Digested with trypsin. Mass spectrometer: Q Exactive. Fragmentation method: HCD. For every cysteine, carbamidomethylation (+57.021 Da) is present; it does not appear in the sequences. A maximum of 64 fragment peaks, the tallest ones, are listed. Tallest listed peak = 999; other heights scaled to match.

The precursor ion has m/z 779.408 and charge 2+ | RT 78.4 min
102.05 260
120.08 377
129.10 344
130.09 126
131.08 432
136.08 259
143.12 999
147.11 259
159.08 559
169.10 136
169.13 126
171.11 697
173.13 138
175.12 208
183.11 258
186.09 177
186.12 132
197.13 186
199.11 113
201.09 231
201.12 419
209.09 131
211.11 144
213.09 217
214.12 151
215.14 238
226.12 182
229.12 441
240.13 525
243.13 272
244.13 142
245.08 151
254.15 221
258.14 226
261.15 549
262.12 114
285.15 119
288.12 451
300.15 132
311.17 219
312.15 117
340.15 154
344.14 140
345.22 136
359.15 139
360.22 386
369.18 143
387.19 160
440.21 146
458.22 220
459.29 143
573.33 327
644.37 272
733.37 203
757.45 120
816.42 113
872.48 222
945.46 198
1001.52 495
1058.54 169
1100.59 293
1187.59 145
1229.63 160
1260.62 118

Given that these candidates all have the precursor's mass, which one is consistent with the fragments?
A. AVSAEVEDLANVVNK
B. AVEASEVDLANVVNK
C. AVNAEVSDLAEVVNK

A, namely AVSAEVEDLANVVNK.

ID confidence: 0.99
Fragment ions: 102.05 is E immonium, 129.10 is y1-H2O, 130.09 is y1-NH3, 131.08 is internal SA-CO, 143.12 is a2, 147.11 is y1, 159.08 is internal SA, 171.11 is b2, 186.09 is internal AN, 186.12 is internal NV-CO, 201.09 is internal AE, 201.12 is internal EV-CO, 211.11 is internal EV-H2O, 214.12 is internal NV, 229.12 is internal EV, 240.13 is b3-H2O, 244.13 is y2-NH3, 245.08 is internal ED, 258.14 is b3, 261.15 is y2, 285.15 is internal ANV, 288.12 is internal SAE, 300.15 is internal AEV, 311.17 is b4-H2O, 344.14 is internal VED, 360.22 is y3, 387.19 is internal VSAE, 440.21 is b5-H2O, 458.22 is b5, 459.29 is y4, 573.33 is y5, 644.37 is y6, 757.45 is y7, 872.48 is y8, 1001.52 is y9, 1100.59 is y10, 1229.63 is y11